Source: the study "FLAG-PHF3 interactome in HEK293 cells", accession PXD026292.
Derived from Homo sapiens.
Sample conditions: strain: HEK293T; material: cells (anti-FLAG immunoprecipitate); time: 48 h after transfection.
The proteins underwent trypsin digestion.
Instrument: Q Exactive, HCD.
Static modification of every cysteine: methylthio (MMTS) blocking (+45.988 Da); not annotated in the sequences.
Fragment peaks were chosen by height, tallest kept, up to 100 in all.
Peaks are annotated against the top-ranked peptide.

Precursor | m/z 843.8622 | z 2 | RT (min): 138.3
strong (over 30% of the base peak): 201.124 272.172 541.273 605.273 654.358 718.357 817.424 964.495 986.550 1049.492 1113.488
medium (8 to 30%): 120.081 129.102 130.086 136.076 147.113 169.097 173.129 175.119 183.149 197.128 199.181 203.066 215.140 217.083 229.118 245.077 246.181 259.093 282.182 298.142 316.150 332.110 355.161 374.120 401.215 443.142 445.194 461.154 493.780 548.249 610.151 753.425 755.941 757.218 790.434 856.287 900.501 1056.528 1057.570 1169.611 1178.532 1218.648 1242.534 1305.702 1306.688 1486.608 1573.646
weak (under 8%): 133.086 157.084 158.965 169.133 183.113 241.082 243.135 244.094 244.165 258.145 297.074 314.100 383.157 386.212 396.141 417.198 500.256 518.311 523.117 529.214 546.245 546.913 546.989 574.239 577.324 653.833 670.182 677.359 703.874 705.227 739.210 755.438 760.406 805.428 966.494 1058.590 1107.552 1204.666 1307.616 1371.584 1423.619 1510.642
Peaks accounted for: y1 (175.12) | y2 (272.17) | y3 (401.22) | y4 (548.25) | y5 (605.27) | y6 (718.36) | y7 (817.42) | y8 (964.50) | y9 (1113.49) | y10 (1242.53) | y11 (1371.58) | y12 (1486.61) | y13 (1573.65) | b2 (201.12) | b3 (316.15) | b4 (445.19) | b5 (574.24) | y5-CH4SO (541.27) | y6-CH4SO (654.36) | y7-CH4SO (753.43) | y8-CH4SO (900.50) | y9-CH4SO (1049.49) | y10-CH4SO (1178.53) | b2-H2O (183.11) | b3-H2O (298.14) | b6-H2O (705.23) | a2 (173.13) | a4 (417.20) | a5 (546.25) | int SD (203.07) | int DE-CO (217.08) | int EE-H2O (241.08) | int DE (245.08) | int EE (259.09) | int CF (297.07) | int SDE-H2O (314.10) | int SDE (332.11) | int DEE (374.12) | int CFV (396.14) | int SDEE (461.15) | int DEEC (523.12) | immonium F (120.08)
Likeliest peptide: ISDEECFVLGM(+15.99)EPR
Match confidence: confident, 99%
Modifications: oxidation on M11
Elemental formula: C70H111N17O25S3
Theoretical neutral mass: 1685.7099 Da
Precursor mass error: -0.0 ppm
Cleavages seen: 13 of 13
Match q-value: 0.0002
Source protein: DNA-directed RNA polymerase II subunit RPB1 (POLR2A, P24928)
Species: Homo sapiens
Observed mass: 1685.710 Da
Order not fixed by the main ion series: none